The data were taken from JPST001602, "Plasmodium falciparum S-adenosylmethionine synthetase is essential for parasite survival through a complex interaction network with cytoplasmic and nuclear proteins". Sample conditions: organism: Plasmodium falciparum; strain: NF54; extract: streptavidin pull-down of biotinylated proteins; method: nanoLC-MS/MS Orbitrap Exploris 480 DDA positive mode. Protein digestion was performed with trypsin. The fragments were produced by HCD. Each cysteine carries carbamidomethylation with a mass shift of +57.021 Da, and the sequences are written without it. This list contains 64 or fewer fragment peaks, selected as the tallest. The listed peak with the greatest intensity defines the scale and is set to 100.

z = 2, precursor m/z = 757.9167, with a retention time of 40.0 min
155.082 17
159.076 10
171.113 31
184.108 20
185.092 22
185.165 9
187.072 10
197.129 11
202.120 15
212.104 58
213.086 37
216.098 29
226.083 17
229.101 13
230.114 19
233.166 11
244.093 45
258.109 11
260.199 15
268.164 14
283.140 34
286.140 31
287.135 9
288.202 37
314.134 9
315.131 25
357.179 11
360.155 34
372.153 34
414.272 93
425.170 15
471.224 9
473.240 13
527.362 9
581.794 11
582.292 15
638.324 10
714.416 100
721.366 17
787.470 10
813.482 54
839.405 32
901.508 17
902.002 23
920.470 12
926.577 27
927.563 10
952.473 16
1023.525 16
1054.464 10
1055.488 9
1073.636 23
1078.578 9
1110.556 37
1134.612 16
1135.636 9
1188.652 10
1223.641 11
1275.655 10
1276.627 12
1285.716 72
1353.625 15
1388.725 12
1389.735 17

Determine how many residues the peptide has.
A total of 13 residues.

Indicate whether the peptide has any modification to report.
No modifications to list.

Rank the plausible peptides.
QTPDFIVPLTDLR
Reliability: near certain, 98%
Runners-up: n/a

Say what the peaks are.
{"714.42": "y6", "1285.72": "y11", "212.10": "b2-H2O", "813.48": "y7", "213.09": "b2-NH3", "288.20": "y2", "360.16": "int. PDF", "926.58": "y8", "1073.64": "y9", "230.11": "b2", "202.12": "a2", "425.17": "b4-NH3", "473.24": "int. PDFI", "1188.65": "y10", "314.13": "int. TPD"}

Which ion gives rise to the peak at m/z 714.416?
What appears at m/z 714.416 is y6, namely the last 6 residues (PLTDLR), charge 1+.

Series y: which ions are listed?
y2, y6, y7, y8, y9, y10 and y11.

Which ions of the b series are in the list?
b2.